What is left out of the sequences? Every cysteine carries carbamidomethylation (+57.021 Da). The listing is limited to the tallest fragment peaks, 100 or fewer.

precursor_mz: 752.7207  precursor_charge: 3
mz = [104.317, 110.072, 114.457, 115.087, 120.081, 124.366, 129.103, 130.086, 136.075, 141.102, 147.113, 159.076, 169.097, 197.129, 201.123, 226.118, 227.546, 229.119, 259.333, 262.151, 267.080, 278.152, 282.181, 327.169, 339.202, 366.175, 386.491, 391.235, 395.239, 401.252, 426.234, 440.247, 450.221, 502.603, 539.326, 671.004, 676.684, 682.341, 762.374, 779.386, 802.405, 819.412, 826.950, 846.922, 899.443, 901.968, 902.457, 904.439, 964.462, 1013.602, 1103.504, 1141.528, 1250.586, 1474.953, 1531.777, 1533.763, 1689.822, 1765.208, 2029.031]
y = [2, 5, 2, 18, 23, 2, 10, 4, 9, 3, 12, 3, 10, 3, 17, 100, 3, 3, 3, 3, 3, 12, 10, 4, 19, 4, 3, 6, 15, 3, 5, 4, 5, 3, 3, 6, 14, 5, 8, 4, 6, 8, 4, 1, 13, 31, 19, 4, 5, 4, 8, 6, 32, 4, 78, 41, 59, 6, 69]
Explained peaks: 226.118 internal PQ, 1531.777 y14, 1689.822 y16, 1250.586 y11, 901.968 y17²⁺, 120.081 immonium F, 339.202 internal LPQ, 201.123 a2, 676.684 y19³⁺, 899.443 y8, 147.113 y1, 278.152 y2, 282.181 internal PAI, 129.103 y1-H2O, 169.097 internal AP, 762.374 y7, 391.235 y3, 450.221 y8²⁺, 110.072 immonium H, 682.341 y12²⁺, 426.234 internal PQIS, 130.086 y1-NH3, 229.119 b2, 141.102 internal AP-CO, 159.076 internal SA
Candidate: DLPQISAPAIFGFHANADIMK, very strong
Modifications: none
Monoisotopic mass: 2255.1409 Da
Mass error: -0.3 ppm
Explained intensity: 63%
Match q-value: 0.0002
From protein: Dynein axonemal heavy chain 7 (Dhc36C, A0A6H2EJG3)
Precursor neutral mass: 2255.140 Da

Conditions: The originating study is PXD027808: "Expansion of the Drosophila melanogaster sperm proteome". The sample comes from Drosophila melanogaster. Recorded for this sample: strain: w1118; material: sperm from seminal vesicles; time: 7 days old; medium: cornmeal medium. Peptides were generated by digestion with trypsin. Measurements were performed with Q Exactive as the instrument.